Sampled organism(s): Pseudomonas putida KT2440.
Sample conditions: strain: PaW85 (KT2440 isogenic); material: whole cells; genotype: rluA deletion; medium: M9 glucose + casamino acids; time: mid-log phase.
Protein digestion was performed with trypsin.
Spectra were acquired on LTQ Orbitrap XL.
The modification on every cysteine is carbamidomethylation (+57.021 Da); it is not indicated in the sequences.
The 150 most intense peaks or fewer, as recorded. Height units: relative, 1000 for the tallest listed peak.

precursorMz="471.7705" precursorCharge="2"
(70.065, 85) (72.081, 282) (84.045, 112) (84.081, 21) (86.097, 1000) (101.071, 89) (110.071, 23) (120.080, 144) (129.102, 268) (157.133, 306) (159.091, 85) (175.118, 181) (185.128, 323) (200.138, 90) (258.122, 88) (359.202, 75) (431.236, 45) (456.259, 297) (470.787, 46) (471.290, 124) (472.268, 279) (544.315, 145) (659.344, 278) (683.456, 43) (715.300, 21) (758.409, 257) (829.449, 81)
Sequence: LAVDIQQR
Est. probability: 0.99
Modified residues: none
Theoretical neutral mass: 941.5294 Da
Intensity explained: 65%
Bonds covered: 6 of 7
Species: Pseudomonas putida
Measured neutral mass: 941.526 Da
Residues whose order the peaks leave open: none
Fragment annotation: 72.081 -> imm(V); 84.045 -> imm(Q-NH3); 86.097 -> imm(L/I); 101.071 -> imm(Q); 157.133 -> a2; 175.118 -> y1; 185.128 -> b2; 431.236 -> y3; 544.315 -> y4; 659.344 -> y5; 758.409 -> y6; 829.449 -> y7